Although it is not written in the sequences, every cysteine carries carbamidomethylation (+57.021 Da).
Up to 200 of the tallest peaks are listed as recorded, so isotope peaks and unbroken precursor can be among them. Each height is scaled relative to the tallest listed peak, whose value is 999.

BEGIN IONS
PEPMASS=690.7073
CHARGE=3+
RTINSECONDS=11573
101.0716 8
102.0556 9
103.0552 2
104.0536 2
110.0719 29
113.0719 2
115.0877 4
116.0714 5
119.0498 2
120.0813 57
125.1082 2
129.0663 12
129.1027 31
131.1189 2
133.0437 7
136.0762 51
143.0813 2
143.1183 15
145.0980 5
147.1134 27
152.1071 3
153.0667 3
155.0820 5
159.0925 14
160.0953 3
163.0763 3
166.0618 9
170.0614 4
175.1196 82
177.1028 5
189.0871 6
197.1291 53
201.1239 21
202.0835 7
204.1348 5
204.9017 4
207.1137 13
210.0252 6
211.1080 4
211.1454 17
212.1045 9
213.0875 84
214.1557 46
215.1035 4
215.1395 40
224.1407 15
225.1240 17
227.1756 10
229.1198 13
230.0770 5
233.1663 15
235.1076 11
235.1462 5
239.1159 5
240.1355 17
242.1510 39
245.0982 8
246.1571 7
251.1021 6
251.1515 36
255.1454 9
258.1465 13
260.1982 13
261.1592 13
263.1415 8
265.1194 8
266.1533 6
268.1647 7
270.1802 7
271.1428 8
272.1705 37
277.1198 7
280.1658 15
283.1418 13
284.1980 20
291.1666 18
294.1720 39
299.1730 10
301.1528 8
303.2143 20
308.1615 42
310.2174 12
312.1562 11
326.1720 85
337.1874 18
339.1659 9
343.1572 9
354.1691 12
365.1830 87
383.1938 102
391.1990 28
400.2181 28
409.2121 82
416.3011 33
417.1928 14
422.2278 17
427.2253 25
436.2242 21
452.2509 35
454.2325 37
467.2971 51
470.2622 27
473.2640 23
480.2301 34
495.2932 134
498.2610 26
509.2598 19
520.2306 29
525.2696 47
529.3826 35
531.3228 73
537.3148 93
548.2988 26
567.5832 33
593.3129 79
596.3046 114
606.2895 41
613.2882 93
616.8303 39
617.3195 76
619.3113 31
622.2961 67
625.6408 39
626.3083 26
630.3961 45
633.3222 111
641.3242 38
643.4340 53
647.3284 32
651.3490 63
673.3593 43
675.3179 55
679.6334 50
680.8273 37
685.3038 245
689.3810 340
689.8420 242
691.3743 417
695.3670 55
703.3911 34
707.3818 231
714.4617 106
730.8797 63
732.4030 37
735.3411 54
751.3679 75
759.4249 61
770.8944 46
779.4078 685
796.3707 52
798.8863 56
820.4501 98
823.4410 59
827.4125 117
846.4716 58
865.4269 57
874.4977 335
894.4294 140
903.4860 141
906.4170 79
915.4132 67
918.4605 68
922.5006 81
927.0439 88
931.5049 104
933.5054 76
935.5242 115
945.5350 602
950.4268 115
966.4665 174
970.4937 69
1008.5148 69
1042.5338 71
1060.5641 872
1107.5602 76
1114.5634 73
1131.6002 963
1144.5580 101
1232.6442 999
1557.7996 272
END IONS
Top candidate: QLTGIPDLTADACANLLKR (99%)
Theoretical neutral mass: 2069.0939 Da | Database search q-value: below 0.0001 | Protein: phenylalanine--tRNA ligase (BN1205_050870, A0A125YXZ8) | Position in protein: 328-346 | Taxon: Toxoplasma gondii | Stretches of unproven order: Q1-L2, T3-G4
Identified fragments:
175.1196 → y1 +R
303.2143 → y2 +K
416.3011 → y3 +L
529.3826 → y4 +L
643.4340 → y5 +N
714.4617 → y6 +A
874.4977 → y7 +C
945.5350 → y8 +A
473.2640 → y8++
1060.5641 → y9 +D
1131.6002 → y10 +A
1232.6442 → y11 +T
616.8303 → y11++
673.3593 → y12++ +L
730.8797 → y13++ +D
1557.7996 → y14 +P
779.4078 → y14++
242.1510 → b2 +QL
400.2181 → b4 +TG
1042.5338 → y9-H2O
1114.5634 → y10-NH3
770.8944 → y14-NH3++
224.1407 → b2-H2O
225.1240 → b2-NH3
326.1720 → b3-NH3
383.1938 → b4-NH3
495.2932 → b5-H2O
707.3818 → b7-H2O
820.4501 → b8-H2O
922.5006 → b9-NH3
1107.5602 → b11-H2O
101.0716 → a1
214.1557 → a2
197.1291 → internal LT-H2O
201.1239 → internal DL-CO
211.1454 → internal IP
213.0875 → internal PD
215.1395 → internal LT
227.1756 → internal LL
229.1198 → internal DL
268.1647 → internal GIP
299.1730 → internal ANL
498.2610 → internal PDLTA
613.2882 → internal PDLTAD
133.0437 → imm. C(cam)

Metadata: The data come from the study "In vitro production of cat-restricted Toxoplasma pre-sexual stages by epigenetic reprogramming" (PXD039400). The study covers Homo sapiens and Toxoplasma gondii RH. Sample details: strain: RH AP2XII-1 mAID / AP2XI-2 mAID; material: infected human foreskin fibroblast cells; genotype: AP2XII-1 and AP2XI-2 conditional double knockdown (auxin-inducible degron); treatment: indole-3-acetic acid (AP2 depletion); time: 48 h; medium: DMEM with 10% fetal bovine serum. Peptides were produced with trypsin as the protease. The instrument in this experiment was Q Exactive HF.